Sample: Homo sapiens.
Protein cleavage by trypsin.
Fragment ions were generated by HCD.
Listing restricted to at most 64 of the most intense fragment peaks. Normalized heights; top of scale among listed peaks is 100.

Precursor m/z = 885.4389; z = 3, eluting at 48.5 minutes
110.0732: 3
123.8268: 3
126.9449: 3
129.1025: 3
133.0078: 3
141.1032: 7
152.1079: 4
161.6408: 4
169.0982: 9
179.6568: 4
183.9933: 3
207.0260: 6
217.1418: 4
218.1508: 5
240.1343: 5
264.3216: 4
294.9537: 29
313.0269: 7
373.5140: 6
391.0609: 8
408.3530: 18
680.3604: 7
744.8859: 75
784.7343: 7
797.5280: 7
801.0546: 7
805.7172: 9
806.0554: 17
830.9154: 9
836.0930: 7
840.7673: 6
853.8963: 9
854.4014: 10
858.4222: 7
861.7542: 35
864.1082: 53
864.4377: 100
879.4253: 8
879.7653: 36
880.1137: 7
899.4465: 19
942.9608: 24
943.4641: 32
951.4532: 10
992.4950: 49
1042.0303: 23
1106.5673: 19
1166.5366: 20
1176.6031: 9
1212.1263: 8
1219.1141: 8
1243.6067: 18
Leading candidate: APAGM(ox)QVVSHGDERPAWLMSETLR [90%]
Modifications: oxidation on M5
Monoisotopic mass: 2653.2741 Da
Error: +7.8 ppm
Species: Homo sapiens
Neutral mass: 2653.295 Da
Peak assignments: imm H (110.0732) | a2 (141.1032) | b2 (169.0982) | b3 (240.1343) | y11++ (680.3604) | y12++ (744.8859) | y14++ (830.9154) | y23+++ (861.7542) | prec-CH4SO+++ (864.1082) | prec-CH4SO+++ 13C (864.4377) | prec-H2O+++ (879.4253) | prec-NH3+++ (879.7653) | y15++ (899.4465) | y16++ (942.9608) | y16++ 13C (943.4641) | b18-NH3++ (951.4532) | y17++ (992.4950) | y18++ (1042.0303) | y9 (1106.5673) | b12 (1166.5366) | y22++ (1243.6067)